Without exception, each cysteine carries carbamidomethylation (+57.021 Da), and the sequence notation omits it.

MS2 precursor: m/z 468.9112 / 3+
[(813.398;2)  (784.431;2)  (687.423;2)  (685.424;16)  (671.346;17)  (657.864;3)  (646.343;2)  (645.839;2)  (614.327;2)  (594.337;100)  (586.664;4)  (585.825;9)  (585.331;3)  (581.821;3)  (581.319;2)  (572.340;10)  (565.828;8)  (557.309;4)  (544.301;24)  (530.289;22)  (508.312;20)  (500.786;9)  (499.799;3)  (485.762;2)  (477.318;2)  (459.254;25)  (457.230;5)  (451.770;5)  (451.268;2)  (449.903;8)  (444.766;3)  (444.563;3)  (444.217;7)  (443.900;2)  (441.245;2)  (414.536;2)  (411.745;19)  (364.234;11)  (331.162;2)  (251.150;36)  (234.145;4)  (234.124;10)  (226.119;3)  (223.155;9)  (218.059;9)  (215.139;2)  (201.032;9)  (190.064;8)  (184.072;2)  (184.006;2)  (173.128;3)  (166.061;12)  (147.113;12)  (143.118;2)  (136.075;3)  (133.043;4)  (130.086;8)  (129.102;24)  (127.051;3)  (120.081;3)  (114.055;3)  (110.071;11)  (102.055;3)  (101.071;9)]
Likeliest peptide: GCGDLCRVLRAK
How sure: 0.90
Mods: only the fixed ones
Molecular formula: C56H101N21O17S2
Calculated mass: 1403.7126 Da
Error: -0.6 ppm
Explained intensity: 40%
Cleavages seen: 6 of 11
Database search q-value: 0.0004
Measured neutral mass: 1403.712 Da
Residues whose order the peaks leave open: C6-A11
Peak assignments: y1+ = 147.113 | y7++ = 451.770 | y8++ = 508.312 | y9++ = 565.828 | y10++ = 594.337 | y11+++ = 449.903 | b2+ = 218.059 | y1-H2O+ = 129.102 | y1-NH3+ = 130.086 | y8-NH3++ = 499.799 | y9-NH3++ = 557.309 | y10-H2O++ = 585.331 | y10-NH3++ = 585.825 | a2+ = 190.064 | immonium C(cam) = 133.043

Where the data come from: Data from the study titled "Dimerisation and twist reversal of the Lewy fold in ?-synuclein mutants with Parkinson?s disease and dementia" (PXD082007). Derived from Homo sapiens. Sample conditions: material: brain; extract: sarkosyl-insoluble fraction; method: label-free LC-MS/MS, Q Exactive Plus. enzyme=trypsin. For these spectra the fragmentation method was HCD.